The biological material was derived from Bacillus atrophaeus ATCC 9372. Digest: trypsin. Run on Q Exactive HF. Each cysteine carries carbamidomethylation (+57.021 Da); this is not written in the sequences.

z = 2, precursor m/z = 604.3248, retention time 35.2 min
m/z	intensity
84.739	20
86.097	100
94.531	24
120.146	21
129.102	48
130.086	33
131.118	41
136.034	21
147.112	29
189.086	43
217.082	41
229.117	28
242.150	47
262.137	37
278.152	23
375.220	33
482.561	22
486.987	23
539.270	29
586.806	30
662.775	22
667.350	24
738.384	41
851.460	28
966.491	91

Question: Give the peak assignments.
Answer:
mz,ion
147.11,y1 +K
667.35,y5
738.38,y6 +A
851.46,y7 +L
966.49,y8 +D
242.15,b2 +LQ
129.10,y1-H2O
130.09,y1-NH3
539.27,y9-NH3++
229.12,int(DL)
86.10,L/I immonium

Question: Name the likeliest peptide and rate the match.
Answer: {"LQDLANSYRK": "near certain, 99%"}

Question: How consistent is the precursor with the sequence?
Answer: Calc. m/z 604.3251, error -0.5 ppm.

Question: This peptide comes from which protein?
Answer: Putative phosphoesterase BATR1942_03595 (BATR1942_03595, A0ABM5LUZ7), residues 13 to 22.

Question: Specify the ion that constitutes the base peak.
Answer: The peak at m/z 86.097 belongs to L/I immonium, i.e. the immonium ion of leucine or isoleucine.